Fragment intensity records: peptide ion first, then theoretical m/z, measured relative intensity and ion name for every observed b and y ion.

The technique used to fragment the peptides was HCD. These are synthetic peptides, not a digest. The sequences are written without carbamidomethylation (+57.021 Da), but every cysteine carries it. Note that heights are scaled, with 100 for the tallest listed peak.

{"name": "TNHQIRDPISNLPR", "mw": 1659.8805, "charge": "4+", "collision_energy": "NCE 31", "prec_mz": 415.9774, "ms2": [[136.589,4,"y(2)^2"],[175.119,40,"y(1)"],[193.132,2,"y(3)^2"],[216.098,6,"b(2)"],[272.172,100,"y(2)"],[289.147,20,"b(7)^3"],[353.157,10,"b(3)"],[375.704,3,"b(6)^2"],[385.256,21,"y(3)"],[388.204,5,"b(10)^3"],[433.217,85,"b(7)^2"],[481.215,5,"b(4)"],[481.744,65,"b(8)^2"],[499.299,36,"y(4)"],[538.286,17,"b(9)^2"],[581.802,10,"b(10)^2"],[586.331,55,"y(5)"],[594.299,5,"b(5)"],[638.823,13,"b(11)^2"],[750.401,2,"b(6)"],[865.427,15,"b(7)"],[962.480,2,"b(8)"]]}

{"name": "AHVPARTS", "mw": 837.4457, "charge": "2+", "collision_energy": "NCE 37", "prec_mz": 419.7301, "ms2": [[106.050,7,"y(1)"],[207.098,1,"y(2)"],[209.103,97,"b(2)"],[308.172,21,"b(3)"],[363.199,3,"y(3)"],[434.236,2,"y(4)"],[531.289,100,"y(5)"],[630.357,36,"y(6)"]]}

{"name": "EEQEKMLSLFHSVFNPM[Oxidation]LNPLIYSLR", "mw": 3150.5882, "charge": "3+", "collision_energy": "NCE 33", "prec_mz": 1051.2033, "ms2": [[175.119,17,"y(1)"],[259.092,8,"b(2)"],[387.151,16,"b(3)"],[516.194,9,"b(4)"],[538.298,36,"y(4)"],[651.382,18,"y(5)"],[666.871,28,"y(11)^2"],[686.832,15,"b(11)^2"],[730.348,29,"b(12)^2"],[775.329,10,"b(6)"],[861.519,100,"y(7)"],[888.413,11,"b(7)"],[910.438,20,"b(15)^2"],[975.562,54,"y(8)"],[1088.646,24,"y(9)"],[1235.598,14,"b(10)"],[1332.734,43,"y(11)"],[1446.777,21,"y(12)"]]}

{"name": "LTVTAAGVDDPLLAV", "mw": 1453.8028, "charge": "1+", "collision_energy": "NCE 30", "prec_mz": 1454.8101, "ms2": [[302.207,24,"y(3)"],[415.255,27,"b(4)"],[486.292,50,"b(5)"],[512.344,100,"y(5)"],[557.329,47,"b(6)"],[614.351,33,"b(7)"],[713.419,49,"b(8)"],[828.446,33,"b(9)"],[943.473,71,"b(10)"]]}